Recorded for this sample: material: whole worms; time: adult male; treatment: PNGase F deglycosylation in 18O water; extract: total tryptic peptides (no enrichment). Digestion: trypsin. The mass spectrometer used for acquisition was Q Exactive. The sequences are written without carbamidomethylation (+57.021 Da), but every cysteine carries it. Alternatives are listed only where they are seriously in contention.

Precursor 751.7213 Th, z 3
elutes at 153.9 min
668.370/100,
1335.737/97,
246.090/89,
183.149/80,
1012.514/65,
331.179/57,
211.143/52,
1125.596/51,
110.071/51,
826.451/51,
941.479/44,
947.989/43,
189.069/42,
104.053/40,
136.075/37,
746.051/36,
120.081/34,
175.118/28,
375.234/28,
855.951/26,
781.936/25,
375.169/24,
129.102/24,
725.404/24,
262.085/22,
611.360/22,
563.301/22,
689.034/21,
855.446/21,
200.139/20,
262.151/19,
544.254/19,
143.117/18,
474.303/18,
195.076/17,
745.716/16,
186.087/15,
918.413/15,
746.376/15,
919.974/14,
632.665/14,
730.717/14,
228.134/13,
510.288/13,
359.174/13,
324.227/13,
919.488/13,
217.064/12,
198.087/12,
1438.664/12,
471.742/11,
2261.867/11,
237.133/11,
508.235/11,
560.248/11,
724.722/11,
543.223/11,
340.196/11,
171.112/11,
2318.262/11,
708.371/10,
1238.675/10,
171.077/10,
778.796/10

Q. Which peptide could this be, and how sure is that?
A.
1) MGGLGQM(+15.99)NIPILADTNHVISR (prob. 0.99)

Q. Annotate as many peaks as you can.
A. y12(2+) (668.370), y12 (1335.737), b3 (246.090), internal IP-CO (183.149), y9 (1012.514), a4 (331.179), internal IP (211.143), y10 (1125.596), Imm-H (110.071), y7 (826.451), y8 (941.479), y17(2+) (947.989), b2 (189.069), Imm-M (104.053), precursor-NH3(3+) (746.051), y1 (175.118), y3 (375.234), y15(2+) iso1 (855.951), y14(2+) (781.936), internal M(+15.99)NI (375.169), y6 (725.404), internal M(+15.99)N (262.085), y5 (611.360), y10(2+) (563.301), y19(3+) (689.034), y15(2+) (855.446), internal NI-CO (200.139), y2 (262.151), b6 (544.254), internal GL-CO (143.117), y4 (474.303), precursor-H2O(3+) (745.716), internal GQ (186.087), b9 (918.413), internal NI (228.134), internal PILAD (510.288), b4 (359.174), internal IPI (324.227), y16(2+) (919.488), internal HV (237.133), internal GL (171.112), y6-NH3 (708.371), y11 (1238.675)